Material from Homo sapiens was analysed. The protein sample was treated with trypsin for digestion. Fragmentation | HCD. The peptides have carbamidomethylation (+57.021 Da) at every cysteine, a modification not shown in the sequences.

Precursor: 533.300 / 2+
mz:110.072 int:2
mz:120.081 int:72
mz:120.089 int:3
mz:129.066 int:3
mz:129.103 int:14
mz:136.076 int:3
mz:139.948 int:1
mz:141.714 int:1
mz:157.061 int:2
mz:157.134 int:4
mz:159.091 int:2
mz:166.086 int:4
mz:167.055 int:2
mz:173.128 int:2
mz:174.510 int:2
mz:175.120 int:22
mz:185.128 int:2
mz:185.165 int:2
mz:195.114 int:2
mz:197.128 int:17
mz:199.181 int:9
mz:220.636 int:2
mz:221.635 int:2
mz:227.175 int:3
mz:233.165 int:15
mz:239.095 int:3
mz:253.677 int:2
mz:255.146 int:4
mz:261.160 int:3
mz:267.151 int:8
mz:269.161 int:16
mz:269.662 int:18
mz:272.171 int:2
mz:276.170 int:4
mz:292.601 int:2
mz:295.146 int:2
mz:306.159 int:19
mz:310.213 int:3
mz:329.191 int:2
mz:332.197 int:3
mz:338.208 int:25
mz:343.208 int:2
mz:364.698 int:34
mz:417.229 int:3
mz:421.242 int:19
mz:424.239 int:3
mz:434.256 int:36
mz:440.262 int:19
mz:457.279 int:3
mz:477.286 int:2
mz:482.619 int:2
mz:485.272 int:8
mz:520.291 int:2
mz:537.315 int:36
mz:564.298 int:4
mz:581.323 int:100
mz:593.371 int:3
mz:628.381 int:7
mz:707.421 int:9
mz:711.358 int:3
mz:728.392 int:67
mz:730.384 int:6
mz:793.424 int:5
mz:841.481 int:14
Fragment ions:
* 175.120 = y1
* 306.159 = y2
* 434.256 = y3
* 581.323 = y4
* 728.392 = y5
* 364.698 = y5^2
* 841.481 = y6
* 421.242 = y6^2
* 338.208 = b3
* 485.272 = b4
* 417.229 = y3-17
* 564.298 = y4-17
* 711.358 = y5-17
* 197.128 = a2
* 310.213 = a3
* 457.279 = a4
* 199.181 = int(IL-28)
* 227.175 = int(IL)
* 233.165 = int(LF-28)
* 261.160 = int(LF)
* 267.151 = int(FF-28)
* 276.170 = int(FK)
* 295.146 = int(FF)
* 120.081 = immonium F
Candidate sequences: {"[Gln->pyro-Glu]-QILFFKMR": "99%"}
Calculated monoisotopic mass: 1064.5841 Da
Share of listed intensity explained: 71%
Protein match: SH2 domain-containing protein 4A (SH2D4A, Q9H788)
Neutral mass: 1064.585 Da
Order taken from the database: Q1-I2